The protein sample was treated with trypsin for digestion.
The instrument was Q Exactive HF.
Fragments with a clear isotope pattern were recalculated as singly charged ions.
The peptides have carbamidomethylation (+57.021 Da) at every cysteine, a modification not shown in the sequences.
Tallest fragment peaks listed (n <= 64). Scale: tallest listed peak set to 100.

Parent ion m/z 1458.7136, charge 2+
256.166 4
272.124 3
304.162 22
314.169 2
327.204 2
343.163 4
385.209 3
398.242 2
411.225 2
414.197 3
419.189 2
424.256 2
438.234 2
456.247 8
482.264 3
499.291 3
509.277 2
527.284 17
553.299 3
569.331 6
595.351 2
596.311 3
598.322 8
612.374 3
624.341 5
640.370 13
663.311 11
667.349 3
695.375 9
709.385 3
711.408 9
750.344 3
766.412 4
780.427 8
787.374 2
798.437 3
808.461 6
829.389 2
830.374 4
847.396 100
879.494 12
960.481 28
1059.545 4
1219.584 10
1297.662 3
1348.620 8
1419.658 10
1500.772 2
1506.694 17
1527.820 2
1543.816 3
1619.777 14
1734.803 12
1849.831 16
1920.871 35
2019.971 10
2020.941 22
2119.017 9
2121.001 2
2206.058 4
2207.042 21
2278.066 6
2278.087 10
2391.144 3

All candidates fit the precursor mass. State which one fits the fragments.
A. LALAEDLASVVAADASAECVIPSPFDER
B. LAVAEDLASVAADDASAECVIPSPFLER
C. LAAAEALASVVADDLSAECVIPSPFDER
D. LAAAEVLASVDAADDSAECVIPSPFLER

Chosen: C (LAAAEALASVVADDLSAECVIPSPFDER). How many b and y ions does each candidate match? 11 for A, 1 for B, 25 for C and 7 for D.

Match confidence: almost certain
Fragment matches: [(304.16, "y(2)"), (419.19, "y(3)"), (663.31, "y(5)"), (750.34, "y(6)"), (847.40, "y(7)"), (960.48, "y(8)"), (1059.55, "y(9)"), (1219.58, "y(10)"), (1348.62, "y(11)"), (1419.66, "y(12)"), (1506.69, "y(13)"), (1619.78, "y(14)"), (1734.80, "y(15)"), (1849.83, "y(16)"), (1920.87, "y(17)"), (2119.02, "y(19)"), (2206.06, "y(20)"), (256.17, "b(3)"), (327.20, "b(4)"), (456.25, "b(5)"), (527.28, "b(6)"), (640.37, "b(7)"), (711.41, "b(8)"), (798.44, "b(9)"), (1297.66, "b(14)"), (829.39, "y(7)-H2O"), (830.37, "y(7)-NH3"), (438.23, "b(5)-H2O"), (509.28, "b(6)-H2O"), (780.43, "b(9)-H2O"), (879.49, "b(10)-H2O"), (499.29, "a(6)"), (612.37, "a(7)"), (272.12, "int AAE"), (343.16, "int AAAE"), (385.21, "int AEAL")]